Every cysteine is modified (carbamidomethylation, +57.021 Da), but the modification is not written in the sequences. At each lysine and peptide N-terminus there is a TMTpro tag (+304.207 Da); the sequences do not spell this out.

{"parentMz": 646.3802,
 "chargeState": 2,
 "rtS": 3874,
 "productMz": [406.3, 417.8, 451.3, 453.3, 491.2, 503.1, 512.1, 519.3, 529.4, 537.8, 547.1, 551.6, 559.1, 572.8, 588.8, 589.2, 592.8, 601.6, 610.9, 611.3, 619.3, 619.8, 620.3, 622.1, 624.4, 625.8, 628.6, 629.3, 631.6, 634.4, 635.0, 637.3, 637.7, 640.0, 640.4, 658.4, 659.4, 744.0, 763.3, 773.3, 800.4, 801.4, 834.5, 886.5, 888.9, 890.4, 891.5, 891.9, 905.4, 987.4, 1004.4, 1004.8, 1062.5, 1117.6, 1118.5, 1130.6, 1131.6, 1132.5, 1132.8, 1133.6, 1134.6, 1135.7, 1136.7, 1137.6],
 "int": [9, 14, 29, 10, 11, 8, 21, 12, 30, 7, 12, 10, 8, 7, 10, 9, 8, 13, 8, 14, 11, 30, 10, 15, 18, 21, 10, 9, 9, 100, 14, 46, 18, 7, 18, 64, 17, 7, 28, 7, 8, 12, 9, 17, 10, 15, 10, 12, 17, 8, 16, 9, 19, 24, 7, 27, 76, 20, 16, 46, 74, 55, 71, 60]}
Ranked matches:
1) TLDEAAVLR (high, 99%)
Mods: only the fixed ones; Theoretical neutral mass: 1290.7468 Da; Precursor mass error: -0.7 ppm; Intensity explained: 29%; Cleavages seen: 6 of 8; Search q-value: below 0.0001; Source protein: S-adenosylhomocysteine deaminase, Methylthioadenosine deaminase (KY5_1475, A0A291Q4R5); Position in protein: 428-436; Residues whose order the peaks leave open: A6-L8
Fragment assignments:
ion	m/z
b1	406.3
b2	519.3
y5	529.4
b3	634.4
prec-H2O^2	637.3
y6-H2O	640.4
y6	658.4
y6 isotope	659.4
b4	763.3
y7	773.3
b5	834.5
y8	886.5
b8	1117.6
b8 isotope	1118.5

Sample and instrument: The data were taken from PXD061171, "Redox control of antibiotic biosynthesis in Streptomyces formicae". Sample organism: Streptomyces formicae. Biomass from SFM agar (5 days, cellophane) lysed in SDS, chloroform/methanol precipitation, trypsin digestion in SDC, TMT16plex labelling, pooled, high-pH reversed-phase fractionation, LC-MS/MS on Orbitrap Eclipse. Conditions of this sample: material: whole-cell biomass; medium: SFM agar; time: 5 days growth. Digestion of the proteins employed trypsin. The spectra come from Orbitrap Eclipse, and fragmentation was by CID. Fragment m/z values are accurate only to about 0.5.